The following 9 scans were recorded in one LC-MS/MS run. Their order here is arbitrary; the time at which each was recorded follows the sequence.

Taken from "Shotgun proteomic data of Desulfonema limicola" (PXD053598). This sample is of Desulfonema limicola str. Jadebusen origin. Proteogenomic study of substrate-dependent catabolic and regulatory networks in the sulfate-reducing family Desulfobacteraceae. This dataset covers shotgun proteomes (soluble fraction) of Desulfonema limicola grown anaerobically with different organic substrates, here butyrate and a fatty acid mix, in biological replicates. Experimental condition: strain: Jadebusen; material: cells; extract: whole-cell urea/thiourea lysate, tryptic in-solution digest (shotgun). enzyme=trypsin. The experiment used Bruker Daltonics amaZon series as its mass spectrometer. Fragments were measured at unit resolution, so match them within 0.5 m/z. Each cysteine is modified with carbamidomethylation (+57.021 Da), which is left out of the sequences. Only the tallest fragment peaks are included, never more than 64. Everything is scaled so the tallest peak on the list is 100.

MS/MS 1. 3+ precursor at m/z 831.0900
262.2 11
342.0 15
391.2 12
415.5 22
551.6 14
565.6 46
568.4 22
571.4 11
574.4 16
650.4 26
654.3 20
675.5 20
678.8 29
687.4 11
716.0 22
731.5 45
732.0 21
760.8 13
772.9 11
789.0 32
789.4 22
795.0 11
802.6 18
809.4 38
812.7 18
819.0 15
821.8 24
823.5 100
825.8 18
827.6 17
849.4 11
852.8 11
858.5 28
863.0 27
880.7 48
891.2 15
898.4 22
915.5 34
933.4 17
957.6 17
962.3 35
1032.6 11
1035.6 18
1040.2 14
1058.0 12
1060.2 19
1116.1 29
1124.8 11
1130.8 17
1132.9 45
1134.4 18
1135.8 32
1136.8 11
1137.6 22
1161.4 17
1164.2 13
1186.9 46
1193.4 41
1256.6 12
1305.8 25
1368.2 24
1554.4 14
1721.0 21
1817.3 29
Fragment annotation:
y2 262.2
y5 574.4
y6 675.5
y9 1032.6
y10^2+ 565.6
y11 1186.9
y12^2+ 650.4
y14^2+ 760.8
y15^2+ 789.0
y17^2+ 880.7
y18^2+ 962.3
y22^2+ 1132.9
b6 568.4
b7 731.5
b9 915.5
b11 1135.8
b13 1305.8
b17^2+ 852.8
b8-NH3 827.6
b23-H2O^2+ 1164.2
b11 isotope 1136.8
Interpretation: NLPTAAYIAGYGLGPDEITQALDK (99%)
RT: 170.1 min

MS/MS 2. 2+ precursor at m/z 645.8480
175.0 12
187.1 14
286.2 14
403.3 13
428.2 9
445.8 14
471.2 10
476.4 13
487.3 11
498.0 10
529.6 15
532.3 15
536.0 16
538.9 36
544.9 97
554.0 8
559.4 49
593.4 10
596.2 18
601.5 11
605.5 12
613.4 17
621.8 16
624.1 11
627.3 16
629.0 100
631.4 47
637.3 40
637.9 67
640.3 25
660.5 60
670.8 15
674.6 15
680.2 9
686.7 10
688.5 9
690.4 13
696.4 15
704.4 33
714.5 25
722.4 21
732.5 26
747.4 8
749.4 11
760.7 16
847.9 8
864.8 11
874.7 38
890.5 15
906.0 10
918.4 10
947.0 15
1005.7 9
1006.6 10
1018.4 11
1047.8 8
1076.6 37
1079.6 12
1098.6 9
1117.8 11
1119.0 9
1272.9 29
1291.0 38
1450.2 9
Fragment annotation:
y5 559.4
y6 660.5
y8 874.7
y9 1005.7
y10 1076.6
y10^2+ 538.9
b3 286.2
b5 532.3
b6 631.4
b7 732.5
b6-H2O 613.4
b11-H2O 1098.6
Interpretation: TIAMDVTDGLVR (99%)
RT: 99.3 min

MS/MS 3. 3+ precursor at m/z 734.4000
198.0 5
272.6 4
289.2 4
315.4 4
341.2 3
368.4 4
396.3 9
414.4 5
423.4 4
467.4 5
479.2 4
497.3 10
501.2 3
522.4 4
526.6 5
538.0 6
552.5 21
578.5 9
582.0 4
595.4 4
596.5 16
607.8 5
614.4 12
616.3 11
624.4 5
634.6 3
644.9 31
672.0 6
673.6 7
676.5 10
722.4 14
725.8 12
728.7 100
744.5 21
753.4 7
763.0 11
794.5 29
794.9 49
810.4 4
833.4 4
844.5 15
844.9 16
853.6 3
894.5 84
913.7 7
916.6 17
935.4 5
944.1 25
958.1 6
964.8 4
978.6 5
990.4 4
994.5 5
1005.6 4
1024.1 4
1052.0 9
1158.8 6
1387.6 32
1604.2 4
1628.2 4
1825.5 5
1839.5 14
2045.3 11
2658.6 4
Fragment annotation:
y4^2+ 272.6
y8^2+ 501.2
y10^2+ 616.3
y11^2+ 644.9
y12 1387.6
y14^2+ 794.5
y16^2+ 894.5
y17^2+ 944.1
y18^2+ 994.5
y19 2045.3
y20^2+ 1052.0
b4 315.4
b5 414.4
b7 614.4
b10 913.7
b5-H2O 396.3
b7-H2O 596.5
b6-H2O or y13^3+ 497.3
prec-H2O^3+ 728.7
Interpretation: VGGTVTVVTVGDDEAEEVLRR (99%)
RT: 121.4 min

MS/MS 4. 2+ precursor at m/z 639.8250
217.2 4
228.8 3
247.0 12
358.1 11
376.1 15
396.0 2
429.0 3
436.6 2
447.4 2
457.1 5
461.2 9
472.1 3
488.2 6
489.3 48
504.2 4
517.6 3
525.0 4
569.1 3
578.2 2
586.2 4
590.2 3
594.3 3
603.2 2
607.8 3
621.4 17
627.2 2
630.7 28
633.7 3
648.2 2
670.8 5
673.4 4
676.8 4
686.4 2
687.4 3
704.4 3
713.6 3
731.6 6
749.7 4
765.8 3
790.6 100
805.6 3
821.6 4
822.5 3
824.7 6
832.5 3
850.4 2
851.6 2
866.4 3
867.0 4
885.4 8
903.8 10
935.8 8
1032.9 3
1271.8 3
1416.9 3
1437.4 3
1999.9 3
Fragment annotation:
y4 447.4
y5 594.3
y7 790.6
y7^2+ 396.0
y8 903.8
b2 247.0
b3 376.1
b4 489.3
b5 586.2
b7 832.5
b3-H2O 358.1
a4 461.2
prec-H2O^2+ 630.7
Interpretation: MDEIPVFNSVK (99%)
RT: 109.2 min

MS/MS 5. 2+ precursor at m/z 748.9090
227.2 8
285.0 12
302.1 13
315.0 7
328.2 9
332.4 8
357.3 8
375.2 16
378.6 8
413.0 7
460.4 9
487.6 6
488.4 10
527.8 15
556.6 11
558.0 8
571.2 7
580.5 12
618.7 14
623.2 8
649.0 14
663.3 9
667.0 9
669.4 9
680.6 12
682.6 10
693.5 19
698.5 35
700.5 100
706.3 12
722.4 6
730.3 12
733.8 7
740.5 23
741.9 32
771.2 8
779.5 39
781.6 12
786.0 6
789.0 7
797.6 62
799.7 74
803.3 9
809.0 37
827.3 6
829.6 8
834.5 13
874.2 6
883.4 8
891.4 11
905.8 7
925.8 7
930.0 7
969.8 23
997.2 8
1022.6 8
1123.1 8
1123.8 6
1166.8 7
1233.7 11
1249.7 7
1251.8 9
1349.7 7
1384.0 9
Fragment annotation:
y3 375.2
y4 488.4
y6 700.5
y7 799.7
y9 969.8
y12^2+ 649.0
b7 698.5
b8 797.6
b12 1251.8
y3-H2O 357.3
y6-H2O 682.6
y7-H2O 781.6
b7-H2O 680.6
b8-H2O 779.5
b12-H2O 1233.7
Interpretation: SIQAQGIVPDIEVK (99%)
RT: 112.3 min

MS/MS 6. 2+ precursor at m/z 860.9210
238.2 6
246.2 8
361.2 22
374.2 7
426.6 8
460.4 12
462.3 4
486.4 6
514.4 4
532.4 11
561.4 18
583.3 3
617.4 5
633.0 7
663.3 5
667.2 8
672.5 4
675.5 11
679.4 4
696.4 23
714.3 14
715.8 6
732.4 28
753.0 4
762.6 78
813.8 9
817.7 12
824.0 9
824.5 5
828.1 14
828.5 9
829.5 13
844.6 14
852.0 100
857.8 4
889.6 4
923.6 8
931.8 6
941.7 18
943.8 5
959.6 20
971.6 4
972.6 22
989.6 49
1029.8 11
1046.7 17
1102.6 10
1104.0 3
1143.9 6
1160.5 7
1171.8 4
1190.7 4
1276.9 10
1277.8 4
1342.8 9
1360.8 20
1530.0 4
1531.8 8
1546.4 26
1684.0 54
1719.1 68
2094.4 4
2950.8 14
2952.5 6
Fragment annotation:
y2 246.2
y3 361.2
y4 460.4
y5 561.4
y6 675.5
y7 762.6
y9 989.6
y10 1102.6
y12 1276.9
y14^2+ 753.0
y15^2+ 817.7
b5 532.4
b7 732.4
b9 959.6
b10 1046.7
b11 1160.5
b13 1360.8
y8-NH3 844.6
y9-H2O 971.6
y9-NH3 972.6
y9-H2O^2+ 486.4
y11-H2O 1171.8
b5-H2O 514.4
b7-H2O 714.3
b9-H2O 941.7
b13-H2O 1342.8
b15-NH3 1530.0
prec-H2O^2+ 852.0
y12 isotope 1277.8
Interpretation: SEDLSSIQVSNTVDAR (99%)
RT: 87.7 min

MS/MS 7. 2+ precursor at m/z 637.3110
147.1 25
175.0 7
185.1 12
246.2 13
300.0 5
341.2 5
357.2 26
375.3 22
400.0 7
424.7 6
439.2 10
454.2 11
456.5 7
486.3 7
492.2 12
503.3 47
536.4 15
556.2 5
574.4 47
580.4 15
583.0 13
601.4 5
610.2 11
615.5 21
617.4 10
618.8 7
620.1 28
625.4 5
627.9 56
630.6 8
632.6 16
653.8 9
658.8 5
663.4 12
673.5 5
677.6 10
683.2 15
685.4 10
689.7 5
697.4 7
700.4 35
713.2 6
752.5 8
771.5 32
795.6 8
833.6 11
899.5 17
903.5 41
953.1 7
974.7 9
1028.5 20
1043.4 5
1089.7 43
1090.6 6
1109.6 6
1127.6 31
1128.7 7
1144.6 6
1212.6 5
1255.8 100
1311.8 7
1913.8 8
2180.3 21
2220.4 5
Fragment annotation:
y1 147.1
y2 246.2
y3 375.3
y4 503.3
y5 574.4
y6 673.5
y8 903.5
y10 1089.7
b2 185.1
b6 601.4
b7 700.4
b8 771.5
b9 899.5
b10 1028.5
b11 1127.6
y3-H2O 357.2
y5-H2O 556.2
y10-H2O^2+ 536.4
b11-H2O 1109.6
prec-H2O^2+ 627.9
y10 isotope 1090.6
b11 isotope 1128.7
Interpretation: AIDADDVAQEVK (99%)
RT: 73.1 min

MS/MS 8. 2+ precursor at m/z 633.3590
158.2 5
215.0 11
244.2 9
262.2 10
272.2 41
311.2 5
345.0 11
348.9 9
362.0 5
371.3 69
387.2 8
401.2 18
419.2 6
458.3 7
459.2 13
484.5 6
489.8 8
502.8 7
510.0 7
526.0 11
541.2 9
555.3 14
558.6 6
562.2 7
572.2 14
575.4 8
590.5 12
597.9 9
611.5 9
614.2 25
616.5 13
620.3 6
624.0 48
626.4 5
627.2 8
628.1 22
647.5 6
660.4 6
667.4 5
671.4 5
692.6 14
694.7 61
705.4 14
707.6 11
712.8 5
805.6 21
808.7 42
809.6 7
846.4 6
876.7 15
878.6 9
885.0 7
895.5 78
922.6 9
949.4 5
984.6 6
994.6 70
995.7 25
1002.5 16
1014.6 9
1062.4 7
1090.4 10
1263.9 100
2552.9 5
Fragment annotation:
y2 272.2
y3 371.3
y4 484.5
y6 694.7
y7 808.7
y11^2+ 597.9
b4 387.2
b5 458.3
b6 572.2
b9 895.5
b10 994.6
y1-NH3 158.2
b6-NH3 555.3
b9-NH3 878.6
prec-H2O^2+ 624.0
y7 isotope 809.6
b10 isotope 995.7
Interpretation: AGEEANPLLVPR (99%)
RT: 81.9 min

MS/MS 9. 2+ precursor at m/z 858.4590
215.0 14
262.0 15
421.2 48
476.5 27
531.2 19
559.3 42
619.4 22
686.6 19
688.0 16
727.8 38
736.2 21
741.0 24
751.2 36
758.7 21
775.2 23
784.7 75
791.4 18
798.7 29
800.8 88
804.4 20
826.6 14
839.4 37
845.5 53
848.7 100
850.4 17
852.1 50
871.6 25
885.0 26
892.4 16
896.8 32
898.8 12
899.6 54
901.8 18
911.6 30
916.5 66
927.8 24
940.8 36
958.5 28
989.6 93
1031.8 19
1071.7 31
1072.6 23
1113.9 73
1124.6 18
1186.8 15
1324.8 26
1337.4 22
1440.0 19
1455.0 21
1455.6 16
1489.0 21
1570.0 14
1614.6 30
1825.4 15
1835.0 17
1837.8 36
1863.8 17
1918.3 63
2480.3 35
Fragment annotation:
y2 262.0
y4 476.5
y6 686.6
y8 871.6
y9 958.5
y10 1071.7
y11 1186.8
b2 215.0
b7 758.7
b8 845.5
b9 916.5
b14 1455.0
b15 1570.0
b13-NH3 1324.8
y7 or y15^2+ 800.8
prec-NH3^2+ 850.4
y10 isotope 1072.6
Interpretation: DVTLTDISANPITLDK (99%)
RT: 138.3 min